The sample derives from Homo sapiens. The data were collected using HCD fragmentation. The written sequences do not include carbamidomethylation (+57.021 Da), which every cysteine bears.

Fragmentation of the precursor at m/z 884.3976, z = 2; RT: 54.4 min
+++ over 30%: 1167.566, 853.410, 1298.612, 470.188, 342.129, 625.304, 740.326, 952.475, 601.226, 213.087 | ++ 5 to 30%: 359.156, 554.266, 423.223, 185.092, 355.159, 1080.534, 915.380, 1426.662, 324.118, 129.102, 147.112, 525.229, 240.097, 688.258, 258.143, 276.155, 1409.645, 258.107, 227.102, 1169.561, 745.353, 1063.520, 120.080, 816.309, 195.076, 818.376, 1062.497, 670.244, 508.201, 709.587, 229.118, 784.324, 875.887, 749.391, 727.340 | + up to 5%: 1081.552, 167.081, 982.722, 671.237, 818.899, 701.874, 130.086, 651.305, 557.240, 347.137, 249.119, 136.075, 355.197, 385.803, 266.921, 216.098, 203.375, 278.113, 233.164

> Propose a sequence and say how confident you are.
1) DPEQMSQVLDAMFEK, probability 0.99

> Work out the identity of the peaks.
[(147.112, "y1"), (276.155, "y2"), (423.223, "y3"), (554.266, "y4"), (625.304, "y5"), (740.326, "y6"), (853.410, "y7"), (952.475, "y8"), (1080.534, "y9"), (1167.566, "y10"), (1298.612, "y11"), (1426.662, "y12"), (213.087, "b2"), (342.129, "b3"), (470.188, "b4"), (601.226, "b5"), (688.258, "b6"), (816.309, "b7"), (915.380, "b8"), (129.102, "y1-H2O"), (130.086, "y1-NH3"), (258.143, "y2-H2O"), (1063.520, "y9-NH3"), (1409.645, "y12-NH3"), (818.376, "y14-NH3^2"), (195.076, "b2-H2O"), (324.118, "b3-H2O"), (670.244, "b6-H2O"), (671.237, "b6-NH3"), (185.092, "a2"), (875.887, "precursor-NH3^2"), (216.098, "int. SQ"), (227.102, "int. PE"), (229.118, "int. LD"), (240.097, "int. EQ-H2O"), (258.107, "int. EQ"), (347.137, "int. QMS"), (355.159, "int. PEQ"), (120.080, "immonium F")]

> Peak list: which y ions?
y1, y2, y3, y4, y5, y6, y7, y8, y9, y10, y11 and y12.

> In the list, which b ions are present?
b2, b3, b4, b5, b6, b7 and b8.

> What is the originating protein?
cAMP-dependent protein kinase type II-beta regulatory subunit (PRKAR2B, P31323), residues 159 to 173.

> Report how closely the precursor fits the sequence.
The calculated m/z is 884.4000, so the error is -2.8 ppm.